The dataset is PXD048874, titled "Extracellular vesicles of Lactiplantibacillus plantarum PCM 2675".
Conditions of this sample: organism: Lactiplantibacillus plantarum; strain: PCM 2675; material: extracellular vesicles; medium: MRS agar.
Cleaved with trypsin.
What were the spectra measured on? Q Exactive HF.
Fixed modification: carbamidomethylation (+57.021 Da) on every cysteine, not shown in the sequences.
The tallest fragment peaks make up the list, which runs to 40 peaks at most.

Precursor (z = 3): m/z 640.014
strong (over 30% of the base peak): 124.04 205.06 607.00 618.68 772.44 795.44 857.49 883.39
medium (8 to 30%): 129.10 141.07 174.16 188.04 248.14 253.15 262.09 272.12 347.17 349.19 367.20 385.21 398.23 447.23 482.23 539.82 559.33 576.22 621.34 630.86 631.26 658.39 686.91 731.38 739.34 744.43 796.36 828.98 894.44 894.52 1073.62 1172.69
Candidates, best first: {"GM[Oxidation]GIGNSLVEKDKIELAK": "90%"}
Matched intensity: 42%
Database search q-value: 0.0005
Observed mass: 1917.020 Da
Order not fixed by the main ion series: G1-M2, G5-N6, S7-L8, E10-K18
Fragment annotation:
y16++	857.49
y14++	772.44
parent-CH4SO+++	618.68
b2	205.06
b3	262.09
y1-H2O	129.10
b2-CH4SO	141.07
y15++	828.98
y9	1073.62
y12++	686.91
y10	1172.69